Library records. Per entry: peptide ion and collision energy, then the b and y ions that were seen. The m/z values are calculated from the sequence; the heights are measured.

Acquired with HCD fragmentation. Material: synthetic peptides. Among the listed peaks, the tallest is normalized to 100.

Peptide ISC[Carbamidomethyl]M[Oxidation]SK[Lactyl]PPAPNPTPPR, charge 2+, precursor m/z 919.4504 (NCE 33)
    175.12   3 <y1+>
    201.12   1 <b2+>
    272.17   2 <y2+>
    369.22   9 <y3+>
    425.23   1 <y8++>
    522.29   10 <y10++>
    567.32   5 <y5+>
    778.42   12 <y7+>
    849.46   2 <y8+>
    946.51   9 <y9+>
    1043.56   100 <y10+>
    1243.68   5 <y11+>
    1330.71   7 <y12+>

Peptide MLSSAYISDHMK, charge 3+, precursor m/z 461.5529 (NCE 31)
    147.11   91 <y1+>
    208.11   10 <y3++>
    245.13   25 <b2+>
    278.15   16 <y2+>
    332.16   7 <b3+>
    365.68   6 <y6++>
    415.21   32 <y3+>
    419.20   2 <b4+>
    447.21   7 <y7++>
    482.73   9 <y8++>
    490.23   15 <b5+>
    526.25   10 <y9++>
    530.24   20 <y4+>
    553.25   1 <b10++>
    569.76   6 <y10++>
    617.27   100 <y5+>
    626.31   15 <y11++>
    653.30   6 <b6+>
    730.36   85 <y6+>
    766.38   2 <b7+>
    893.42   46 <y7+>
    964.46   17 <y8+>
    1051.49   15 <y9+>
    1138.52   3 <y10+>

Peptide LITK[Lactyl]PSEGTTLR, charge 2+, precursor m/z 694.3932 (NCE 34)
    175.12   6 <y1+>
    227.18   10 <b2+>
    288.20   1 <y2+>
    328.22   2 <b3+>
    430.73   5 <y8++>
    528.34   1 <b4+>
    530.79   4 <y9++>
    547.32   5 <y5+>
    581.31   1 <y10++>
    676.36   1 <y6+>
    763.39   5 <y7+>
    860.45   100 <y8+>
    1060.56   10 <y9+>
    1161.61   24 <y10+>

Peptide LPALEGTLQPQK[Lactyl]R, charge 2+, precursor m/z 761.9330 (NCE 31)
    175.12   100 <y1+>
    211.14   57 <b2+>
    282.18   92 <b3+>
    375.24   33 <y2+>
    421.25   2 <y6++>
    524.31   34 <b5+>
    600.35   91 <y4+>
    621.35   2 <y10++>
    682.38   4 <b7+>
    705.39   32 <y12++>
    728.40   34 <y5+>
    841.49   39 <y6+>
    923.52   8 <b9+>
    942.54   22 <y7+>
    999.56   81 <y8+>
    1128.60   93 <y9+>
    1148.63   3 <b11+>
    1241.68   17 <y10+>
    1312.72   25 <y11+>

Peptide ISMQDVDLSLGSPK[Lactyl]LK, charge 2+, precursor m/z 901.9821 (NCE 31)
    147.11   33 <y1+>
    201.12   50 <b2+>
    260.20   13 <y2+>
    332.16   2 <b3+>
    460.22   12 <b4+>
    460.31   4 <y3+>
    557.37   100 <y4+>
    575.25   23 <b5+>
    644.40   21 <y5+>
    674.32   7 <b6+>
    701.42   61 <y6+>
    736.40   1 <y13++>
    814.50   39 <y7+>
    845.44   9 <y15++>
    901.54   93 <y8+>
    989.46   2 <b9+>
    1014.62   32 <y9+>
    1129.65   73 <y10+>
    1228.71   11 <y11+>
    1246.60   3 <b12+>
    1343.74   21 <y12+>
    1471.80   3 <y13+>
    1602.84   7 <y14+>
    1689.87   8 <y15+>

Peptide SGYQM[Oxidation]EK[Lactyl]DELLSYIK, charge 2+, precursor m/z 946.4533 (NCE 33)
    145.06   11 <b2+>
    147.11   70 <y1+>
    260.20   65 <y2+>
    308.12   53 <b3+>
    423.26   52 <y3+>
    436.18   29 <b4+>
    510.29   100 <y4+>
    583.22   15 <b5+>
    623.38   62 <y5+>
    736.46   32 <y6+>
    792.89   8 <y12++>
    865.50   38 <y7+>
    874.43   14 <y13++>
    912.38   8 <b7+>
    980.53   79 <y8+>
    1156.45   21 <b9+>
    1180.65   63 <y9+>
    1269.53   11 <b10+>
    1309.69   74 <y10+>
    1456.72   44 <y11+>

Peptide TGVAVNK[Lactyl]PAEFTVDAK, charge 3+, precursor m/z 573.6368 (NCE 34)
    147.11   62 <y1+>
    159.08   5 <b2+>
    167.09   8 <y3++>
    218.15   8 <y2+>
    258.14   100 <b3+>
    329.18   6 <b4+>
    428.25   32 <b5+>
    520.27   6 <b10++>
    533.29   25 <y5+>
    593.81   28 <b11++>
    839.46   18 <b8+>
    1186.61   12 <b11+>

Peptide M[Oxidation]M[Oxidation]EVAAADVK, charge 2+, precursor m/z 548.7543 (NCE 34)
    147.11   60 <y1+>
    246.18   100 <y2+>
    295.08   46 <b2+>
    361.21   19 <y3+>
    424.12   29 <b3+>
    432.25   19 <y4+>
    475.24   4 <y9++>
    503.28   34 <y5+>
    523.19   21 <b4+>
    574.32   82 <y6+>
    594.23   9 <b5+>
    665.26   10 <b6+>
    673.39   67 <y7+>
    736.30   4 <b7+>
    802.43   61 <y8+>
    851.33   6 <b8+>
    949.47   32 <y9+>

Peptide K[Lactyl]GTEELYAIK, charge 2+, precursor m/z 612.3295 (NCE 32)
    147.11   100 <y1+>
    258.14   61 <b2+>
    260.20   77 <y2+>
    331.23   35 <y3+>
    359.19   32 <b3+>
    482.73   2 <b8++>
    483.76   2 <y8++>
    488.24   5 <b4+>
    494.30   26 <y4+>
    512.27   11 <y9++>
    607.38   15 <y5+>
    617.28   4 <b5+>
    730.36   12 <b6+>
    736.42   21 <y6+>
    865.47   27 <y7+>
    893.43   5 <b7+>
    964.46   14 <b8+>
    966.51   45 <y8+>
    1023.54   80 <y9+>
    1077.55   3 <b9+>

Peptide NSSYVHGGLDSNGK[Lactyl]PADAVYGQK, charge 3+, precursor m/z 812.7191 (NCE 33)
    147.11   6 <y1+>
    202.08   5 <b2+>
    275.17   2 <y2+>
    332.19   11 <y3+>
    452.18   2 <b4+>
    474.74   20 <y9++>
    495.26   25 <y4+>
    551.25   2 <b5+>
    594.32   7 <y5+>
    665.36   10 <y6+>
    688.30   9 <b6+>
    745.33   3 <b7+>
    780.39   18 <y7+>
    851.43   11 <y8+>
    915.43   5 <b9+>
    948.48   100 <y9+>
    1030.46   9 <b10+>
    1117.49   4 <b11+>
    1148.59   2 <y10+>
    1205.62   2 <y11+>
    1231.53   3 <b12+>
    1288.56   25 <b13+>
    1488.67   8 <b14+>

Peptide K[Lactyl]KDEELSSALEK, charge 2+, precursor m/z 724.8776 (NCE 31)
    147.11   100 <y1+>
    276.16   85 <y2+>
    329.22   78 <b2+>
    389.24   18 <y3+>
    444.25   20 <b3+>
    460.28   13 <y4+>
    573.29   2 <b4+>
    624.82   25 <y11++>
    634.34   46 <y6+>
    702.33   9 <b5+>
    747.42   7 <y7+>
    815.41   11 <b6+>
    876.47   27 <y8+>
    902.45   8 <b7+>
    1005.51   17 <y9+>
    1060.52   11 <b9+>
    1120.54   95 <y10+>
    1173.60   9 <b10+>
    1248.63   15 <y11+>
    1302.64   14 <b11+>

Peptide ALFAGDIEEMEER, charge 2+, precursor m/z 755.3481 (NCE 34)
    175.12   39 <y1+>
    185.13   46 <b2+>
    304.16   21 <y2+>
    332.20   31 <b3+>
    403.23   3 <b4+>
    433.20   7 <y3+>
    564.24   19 <y4+>
    575.28   3 <b6+>
    693.29   25 <y5+>
    822.33   49 <y6+>
    935.41   48 <y7+>
    1050.44   21 <y8+>
    1107.46   100 <y9+>
    1178.50   73 <y10+>
    1325.57   35 <y11+>

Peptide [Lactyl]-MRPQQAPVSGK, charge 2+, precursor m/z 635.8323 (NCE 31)
    147.11   97 <y1+>
    204.07   6 <b1+>
    204.13   70 <y2+>
    291.17   100 <y3+>
    357.17   15 <b5++>
    360.17   27 <b2+>
    390.23   1 <y4+>
    392.69   14 <b6++>
    441.22   11 <b7++>
    456.25   9 <y9++>
    487.29   31 <y5+>
    558.32   15 <y6+>
    585.28   15 <b4+>
    713.34   23 <b5+>
    784.38   27 <b6+>
    881.43   1 <b7+>
    911.49   11 <y9+>
    980.50   16 <b8+>
    1067.53   23 <b9+>
    1124.55   2 <b10+>

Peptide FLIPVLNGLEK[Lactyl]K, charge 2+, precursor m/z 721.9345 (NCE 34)
    147.11   5 <y1+>
    261.16   87 <b2+>
    347.23   15 <y2+>
    374.24   2 <b3+>
    476.27   6 <y3+>
    535.32   25 <y9++>
    589.36   3 <y4+>
    591.86   2 <y10++>
    646.38   15 <y5+>
    760.42   23 <y6+>
    873.50   39 <y7+>
    972.57   14 <y8+>
    1069.63   100 <y9+>
    1182.71   8 <y10+>